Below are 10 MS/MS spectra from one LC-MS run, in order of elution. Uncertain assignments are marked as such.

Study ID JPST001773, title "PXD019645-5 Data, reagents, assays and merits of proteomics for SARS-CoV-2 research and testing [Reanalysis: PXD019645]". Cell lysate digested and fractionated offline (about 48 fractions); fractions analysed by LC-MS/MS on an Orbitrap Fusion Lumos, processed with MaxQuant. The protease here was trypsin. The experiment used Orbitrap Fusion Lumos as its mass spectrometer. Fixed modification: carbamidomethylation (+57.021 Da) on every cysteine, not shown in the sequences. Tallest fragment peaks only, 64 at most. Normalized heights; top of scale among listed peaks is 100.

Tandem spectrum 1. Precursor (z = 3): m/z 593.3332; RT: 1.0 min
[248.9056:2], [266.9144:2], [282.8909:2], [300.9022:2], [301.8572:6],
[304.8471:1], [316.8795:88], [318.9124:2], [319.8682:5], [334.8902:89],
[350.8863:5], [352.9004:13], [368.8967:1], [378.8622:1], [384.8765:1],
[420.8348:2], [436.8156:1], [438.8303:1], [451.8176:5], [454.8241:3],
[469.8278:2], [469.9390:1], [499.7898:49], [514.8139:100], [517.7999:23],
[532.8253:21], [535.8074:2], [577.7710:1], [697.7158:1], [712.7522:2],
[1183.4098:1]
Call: unidentified

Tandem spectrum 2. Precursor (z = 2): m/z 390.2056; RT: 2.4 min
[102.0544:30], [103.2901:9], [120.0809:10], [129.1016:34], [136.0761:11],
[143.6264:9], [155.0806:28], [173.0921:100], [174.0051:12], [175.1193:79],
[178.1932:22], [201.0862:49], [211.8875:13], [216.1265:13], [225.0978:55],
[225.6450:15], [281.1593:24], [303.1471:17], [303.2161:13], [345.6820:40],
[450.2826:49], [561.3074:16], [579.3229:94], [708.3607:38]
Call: no reliable match

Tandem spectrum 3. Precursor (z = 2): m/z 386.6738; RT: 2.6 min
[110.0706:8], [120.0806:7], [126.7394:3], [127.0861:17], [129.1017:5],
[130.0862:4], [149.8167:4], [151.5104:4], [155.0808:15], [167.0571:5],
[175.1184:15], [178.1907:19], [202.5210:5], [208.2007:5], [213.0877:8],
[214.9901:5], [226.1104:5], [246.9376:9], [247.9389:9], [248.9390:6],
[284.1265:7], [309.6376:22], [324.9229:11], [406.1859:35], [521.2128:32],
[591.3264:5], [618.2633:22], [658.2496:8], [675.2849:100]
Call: PGPDACR [strong]
Identified fragments: [(175.1184, "y1+"), (406.1859, "y3+"), (521.2128, "y4+"), (618.2633, "y5+"), (309.6376, "y5++"), (675.2849, "y6+"), (155.0808, "b2+"), (127.0861, "a2+"), (213.0877, "internal PD")]

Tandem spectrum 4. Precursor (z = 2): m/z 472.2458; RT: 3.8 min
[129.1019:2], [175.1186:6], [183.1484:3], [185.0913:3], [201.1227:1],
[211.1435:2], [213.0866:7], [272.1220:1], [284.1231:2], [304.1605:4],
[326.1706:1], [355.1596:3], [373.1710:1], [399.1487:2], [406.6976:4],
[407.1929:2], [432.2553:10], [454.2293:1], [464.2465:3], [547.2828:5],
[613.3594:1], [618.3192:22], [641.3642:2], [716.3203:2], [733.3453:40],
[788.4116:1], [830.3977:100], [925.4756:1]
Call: DPLAKDER [moderate]
Identified fragments: [(175.1186, "y1+"), (304.1605, "y2+"), (547.2828, "y4+"), (618.3192, "y5+"), (213.0866, "b2+"), (326.1706, "b3+"), (185.0913, "a2+"), (355.1596, "internal KDE-H2O"), (373.1710, "internal KDE")]

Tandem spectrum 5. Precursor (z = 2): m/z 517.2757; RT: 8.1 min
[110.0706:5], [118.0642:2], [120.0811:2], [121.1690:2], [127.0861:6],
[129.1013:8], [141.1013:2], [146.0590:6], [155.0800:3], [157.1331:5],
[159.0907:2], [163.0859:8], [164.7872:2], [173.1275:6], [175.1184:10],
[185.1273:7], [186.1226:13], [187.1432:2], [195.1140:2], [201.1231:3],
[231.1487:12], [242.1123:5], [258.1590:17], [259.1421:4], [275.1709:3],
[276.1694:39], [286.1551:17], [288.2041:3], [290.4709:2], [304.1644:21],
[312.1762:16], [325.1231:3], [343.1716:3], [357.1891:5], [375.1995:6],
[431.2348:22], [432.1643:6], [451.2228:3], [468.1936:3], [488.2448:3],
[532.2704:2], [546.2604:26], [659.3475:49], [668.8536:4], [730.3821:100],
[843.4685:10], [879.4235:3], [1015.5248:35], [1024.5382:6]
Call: unassigned

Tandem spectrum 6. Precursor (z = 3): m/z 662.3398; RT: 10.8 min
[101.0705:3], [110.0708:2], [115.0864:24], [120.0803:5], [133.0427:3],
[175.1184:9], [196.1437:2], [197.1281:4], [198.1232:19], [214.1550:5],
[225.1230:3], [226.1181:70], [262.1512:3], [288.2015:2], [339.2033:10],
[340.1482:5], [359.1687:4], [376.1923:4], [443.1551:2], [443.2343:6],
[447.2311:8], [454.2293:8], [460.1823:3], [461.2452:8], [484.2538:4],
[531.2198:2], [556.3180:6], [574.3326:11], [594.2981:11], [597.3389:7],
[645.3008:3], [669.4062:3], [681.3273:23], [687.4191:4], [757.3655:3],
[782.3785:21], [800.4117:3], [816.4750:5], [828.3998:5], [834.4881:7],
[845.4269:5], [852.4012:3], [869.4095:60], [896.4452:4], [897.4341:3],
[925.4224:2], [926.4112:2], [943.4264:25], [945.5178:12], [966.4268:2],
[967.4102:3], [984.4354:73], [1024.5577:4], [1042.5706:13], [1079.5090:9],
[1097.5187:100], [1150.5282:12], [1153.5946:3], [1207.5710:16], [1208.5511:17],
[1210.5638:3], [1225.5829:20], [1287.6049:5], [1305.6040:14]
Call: no confident match

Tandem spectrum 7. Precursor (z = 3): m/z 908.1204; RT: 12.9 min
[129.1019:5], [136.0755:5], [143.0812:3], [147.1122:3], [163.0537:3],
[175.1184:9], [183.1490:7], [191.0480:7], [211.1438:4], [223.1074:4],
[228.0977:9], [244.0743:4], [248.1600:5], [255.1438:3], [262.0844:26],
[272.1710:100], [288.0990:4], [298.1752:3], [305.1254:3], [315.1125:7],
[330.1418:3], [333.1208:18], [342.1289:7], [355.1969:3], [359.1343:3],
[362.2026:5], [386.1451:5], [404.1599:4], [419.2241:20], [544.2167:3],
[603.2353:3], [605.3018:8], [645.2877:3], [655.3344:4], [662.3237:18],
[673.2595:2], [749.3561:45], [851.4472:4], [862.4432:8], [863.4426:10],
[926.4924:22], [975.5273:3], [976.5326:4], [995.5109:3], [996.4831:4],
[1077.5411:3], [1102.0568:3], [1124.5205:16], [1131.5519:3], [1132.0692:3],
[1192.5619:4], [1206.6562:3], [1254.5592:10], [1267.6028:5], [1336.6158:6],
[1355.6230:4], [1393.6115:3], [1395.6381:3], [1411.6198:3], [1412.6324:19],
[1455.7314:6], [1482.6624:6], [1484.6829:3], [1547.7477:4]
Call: not identified

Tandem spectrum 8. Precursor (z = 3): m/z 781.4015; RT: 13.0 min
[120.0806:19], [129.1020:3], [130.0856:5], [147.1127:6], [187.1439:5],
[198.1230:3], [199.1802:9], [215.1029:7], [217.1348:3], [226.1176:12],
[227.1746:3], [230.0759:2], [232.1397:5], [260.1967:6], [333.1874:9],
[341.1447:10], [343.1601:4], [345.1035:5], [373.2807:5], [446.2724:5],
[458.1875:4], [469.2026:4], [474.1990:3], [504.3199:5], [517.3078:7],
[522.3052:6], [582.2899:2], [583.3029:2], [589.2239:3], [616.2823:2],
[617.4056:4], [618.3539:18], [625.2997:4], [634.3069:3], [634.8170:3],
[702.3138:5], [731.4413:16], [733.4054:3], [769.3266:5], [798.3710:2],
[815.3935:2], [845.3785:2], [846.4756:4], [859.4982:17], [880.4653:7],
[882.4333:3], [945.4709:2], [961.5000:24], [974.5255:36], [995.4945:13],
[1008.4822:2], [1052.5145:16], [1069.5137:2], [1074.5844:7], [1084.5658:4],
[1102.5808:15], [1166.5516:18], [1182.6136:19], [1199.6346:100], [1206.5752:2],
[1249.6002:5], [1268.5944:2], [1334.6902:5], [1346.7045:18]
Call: unknown

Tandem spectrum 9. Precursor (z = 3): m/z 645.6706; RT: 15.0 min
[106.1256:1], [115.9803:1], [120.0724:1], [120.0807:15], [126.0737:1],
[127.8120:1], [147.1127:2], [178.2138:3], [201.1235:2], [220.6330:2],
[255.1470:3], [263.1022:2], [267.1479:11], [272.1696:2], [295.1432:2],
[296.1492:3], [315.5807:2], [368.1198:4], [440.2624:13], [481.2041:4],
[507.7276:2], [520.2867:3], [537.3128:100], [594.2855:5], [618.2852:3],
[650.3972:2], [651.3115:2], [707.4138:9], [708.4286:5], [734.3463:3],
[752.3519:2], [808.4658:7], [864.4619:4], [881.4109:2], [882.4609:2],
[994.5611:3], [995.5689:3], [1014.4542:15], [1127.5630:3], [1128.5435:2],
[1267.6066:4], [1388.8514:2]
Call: not identified

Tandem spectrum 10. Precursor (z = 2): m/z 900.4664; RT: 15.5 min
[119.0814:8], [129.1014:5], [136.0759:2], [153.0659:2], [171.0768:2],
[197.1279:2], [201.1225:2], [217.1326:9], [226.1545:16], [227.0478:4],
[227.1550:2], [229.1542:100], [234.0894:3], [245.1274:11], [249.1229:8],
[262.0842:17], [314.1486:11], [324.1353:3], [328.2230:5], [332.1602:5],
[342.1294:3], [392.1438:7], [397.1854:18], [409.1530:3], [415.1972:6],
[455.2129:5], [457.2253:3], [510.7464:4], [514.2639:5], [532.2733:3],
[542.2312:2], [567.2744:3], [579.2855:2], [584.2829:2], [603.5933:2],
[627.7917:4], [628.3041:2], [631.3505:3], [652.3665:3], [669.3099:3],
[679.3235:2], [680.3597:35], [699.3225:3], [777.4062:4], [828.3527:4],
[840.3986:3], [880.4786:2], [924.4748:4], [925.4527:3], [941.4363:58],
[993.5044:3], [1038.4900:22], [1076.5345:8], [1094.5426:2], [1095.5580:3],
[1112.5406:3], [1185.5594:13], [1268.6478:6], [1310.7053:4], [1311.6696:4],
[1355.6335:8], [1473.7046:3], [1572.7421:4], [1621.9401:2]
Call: unknown